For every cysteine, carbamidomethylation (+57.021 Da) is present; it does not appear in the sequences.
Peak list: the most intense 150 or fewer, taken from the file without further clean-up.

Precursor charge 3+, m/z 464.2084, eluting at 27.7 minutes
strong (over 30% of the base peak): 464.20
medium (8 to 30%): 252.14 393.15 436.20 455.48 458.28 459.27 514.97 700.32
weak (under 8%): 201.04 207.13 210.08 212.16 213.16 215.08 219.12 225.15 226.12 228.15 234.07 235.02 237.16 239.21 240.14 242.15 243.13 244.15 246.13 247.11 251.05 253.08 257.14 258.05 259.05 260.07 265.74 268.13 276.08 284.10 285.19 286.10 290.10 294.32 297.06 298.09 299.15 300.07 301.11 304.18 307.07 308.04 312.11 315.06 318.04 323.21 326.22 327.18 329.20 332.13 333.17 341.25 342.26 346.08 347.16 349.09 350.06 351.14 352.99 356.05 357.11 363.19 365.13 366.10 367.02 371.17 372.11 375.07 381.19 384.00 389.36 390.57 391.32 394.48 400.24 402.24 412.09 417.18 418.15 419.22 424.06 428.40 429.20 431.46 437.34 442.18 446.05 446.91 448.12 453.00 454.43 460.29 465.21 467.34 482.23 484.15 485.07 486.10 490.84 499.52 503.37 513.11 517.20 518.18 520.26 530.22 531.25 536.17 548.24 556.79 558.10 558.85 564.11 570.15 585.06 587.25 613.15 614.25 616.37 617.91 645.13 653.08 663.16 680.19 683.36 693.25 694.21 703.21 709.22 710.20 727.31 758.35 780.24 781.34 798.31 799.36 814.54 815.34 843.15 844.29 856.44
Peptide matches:
#1 QM[Oxidation]SGDYYHFVK	0.99
Mods: oxidation on M2; Elemental formula: C63H87N15O19S; Calculated mass: 1389.6023 Da; Error: +0.7 ppm; Intensity explained: 7%; Bonds covered: 6 of 10; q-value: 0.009; Source protein: Phosphoserine phosphatase RsbU (rsbU, P40399); Position in protein: 133-143; Taxon: Bacillus subtilis; Precursor neutral mass: 1389.603 Da; Residues whose order the peaks leave open: Q1-M2, G4-D5, V10-K11
Peak assignments: {"246.13": "y2", "276.08": "b2", "363.19": "b3", "393.15": "y3", "458.28": "p-H2O+++", "514.97": "y8++", "530.22": "y4", "531.25": "y4 iso1", "856.44": "y6"}

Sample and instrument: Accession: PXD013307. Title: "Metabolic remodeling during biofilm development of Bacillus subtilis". The biological material was derived from Bacillus subtilis subsp. subtilis NCIB 3610 = ATCC 6051 = DSM 10. Sample details: strain: NCIB 3610; material: pellicle biofilm cells; time: 32 h. Proteins were cut into peptides with trypsin. Fragmented using HCD. Expect fragment mass errors of up to 0.5 m/z.